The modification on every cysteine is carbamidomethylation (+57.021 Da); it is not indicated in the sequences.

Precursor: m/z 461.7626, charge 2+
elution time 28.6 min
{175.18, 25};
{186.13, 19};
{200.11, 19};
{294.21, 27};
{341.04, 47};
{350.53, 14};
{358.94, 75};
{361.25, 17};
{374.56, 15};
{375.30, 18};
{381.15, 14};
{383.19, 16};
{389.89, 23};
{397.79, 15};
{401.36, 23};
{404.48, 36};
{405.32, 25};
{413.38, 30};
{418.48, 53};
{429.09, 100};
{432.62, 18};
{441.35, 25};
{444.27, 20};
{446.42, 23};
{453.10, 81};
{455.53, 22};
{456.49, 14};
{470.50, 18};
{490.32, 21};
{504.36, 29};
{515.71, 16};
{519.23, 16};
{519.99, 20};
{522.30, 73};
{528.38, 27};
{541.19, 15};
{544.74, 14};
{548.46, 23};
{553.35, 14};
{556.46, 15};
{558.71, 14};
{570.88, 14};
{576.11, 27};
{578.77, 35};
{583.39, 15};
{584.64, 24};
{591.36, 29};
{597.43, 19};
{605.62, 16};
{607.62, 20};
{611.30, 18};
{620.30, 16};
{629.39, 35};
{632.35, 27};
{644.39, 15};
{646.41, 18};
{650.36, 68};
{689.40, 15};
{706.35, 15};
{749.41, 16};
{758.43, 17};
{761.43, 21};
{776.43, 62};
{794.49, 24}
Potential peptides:
  SGKKPMFK (0.99)
PTMs: none
Molecular formula: C42H71N11O10S
Calculated monoisotopic mass: 921.5106 Da
Matched intensity: 28%
Cleavages seen: 6 of 7
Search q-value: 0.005
Protein: Synaptopodin 2-like protein (SYNPO2L, A0A6J0TH30)
Protein positions: 725-732
Protein's organism: Pogona vitticeps
Residues the ladder does not order: P5-M6
Labelled peaks:
m/z 294.21: y2+
m/z 389.89: y6++
m/z 401.36: b4+
m/z 418.48: y7++
m/z 453.10: precursor-H2O++
m/z 522.30: y4+
m/z 629.39: b6+
m/z 650.36: y5+
m/z 758.43: b7-H2O+
m/z 761.43: y6-NH3+
m/z 776.43: b7+

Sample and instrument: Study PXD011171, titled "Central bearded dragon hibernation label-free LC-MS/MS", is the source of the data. The biological material was derived from Pogona vitticeps. Proteolytic enzyme: trypsin. Spectra were acquired on Orbitrap Fusion Lumos. MS2 resolution: low (0.5 m/z tolerance).